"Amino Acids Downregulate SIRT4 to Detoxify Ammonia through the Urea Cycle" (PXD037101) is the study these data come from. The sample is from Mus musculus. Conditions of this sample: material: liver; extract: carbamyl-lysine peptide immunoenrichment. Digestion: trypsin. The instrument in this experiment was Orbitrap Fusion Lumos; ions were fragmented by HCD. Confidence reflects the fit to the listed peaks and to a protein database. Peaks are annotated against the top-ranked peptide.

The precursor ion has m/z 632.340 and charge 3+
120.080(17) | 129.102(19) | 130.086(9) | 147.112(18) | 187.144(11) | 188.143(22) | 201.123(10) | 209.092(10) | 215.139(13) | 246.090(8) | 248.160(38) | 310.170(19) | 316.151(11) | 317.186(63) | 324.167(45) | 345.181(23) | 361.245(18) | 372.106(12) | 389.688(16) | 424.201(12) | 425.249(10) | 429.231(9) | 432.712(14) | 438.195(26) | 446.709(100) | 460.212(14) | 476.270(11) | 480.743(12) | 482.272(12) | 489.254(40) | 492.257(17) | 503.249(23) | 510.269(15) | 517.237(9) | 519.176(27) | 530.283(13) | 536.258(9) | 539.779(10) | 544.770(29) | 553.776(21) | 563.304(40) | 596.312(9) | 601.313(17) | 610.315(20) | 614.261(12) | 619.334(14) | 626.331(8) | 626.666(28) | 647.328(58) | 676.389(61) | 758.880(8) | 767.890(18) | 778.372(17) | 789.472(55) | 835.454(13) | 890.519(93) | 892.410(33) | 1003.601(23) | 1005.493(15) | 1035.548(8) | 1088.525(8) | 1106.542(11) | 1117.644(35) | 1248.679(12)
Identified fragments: 147.112 y1 +K, 248.160 y2 +T, 361.245 y3 +I, 476.270 y4 +D, 563.304 y5 +S, 676.389 y6 +L, 789.472 y7 +L, 890.519 y8 +T, 1003.601 y9 +I, 1117.644 y10 +N, 1248.679 y11 +M, 835.454 y16^2+, 510.269 b6, 647.328 b7 +H, 324.167 b7^2+, 778.372 b8 +M, 389.688 b8^2+, 892.410 b9 +N, 446.709 b9^2+, 1005.493 b10 +I, 503.249 b10^2+, 1106.542 b11 +T, 553.776 b11^2+, 610.315 b12^2+ +L, 767.890 b15^2+ +LSD, 129.102 y1-18, 130.086 y1-17, 209.092 b2-17, 492.257 b6-18, 438.195 b9-17^2+, 1088.525 b11-18, 544.770 b11-18^2+, 601.313 b12-18^2+, 758.880 b15-18^2+, 482.272 a6, 619.334 a7, 626.331 precursor-18^3+, 626.666 precursor-17^3+, 187.144 IT-28 internal, 201.123 LS internal, 215.139 IT internal, 246.090 MN internal, 316.151 LSD internal, 429.231 LLSD internal
Match: KN(-nh3)GGLGHMNITLLSDITK (0.75)
Precursor neutral mass: 1893.998 Da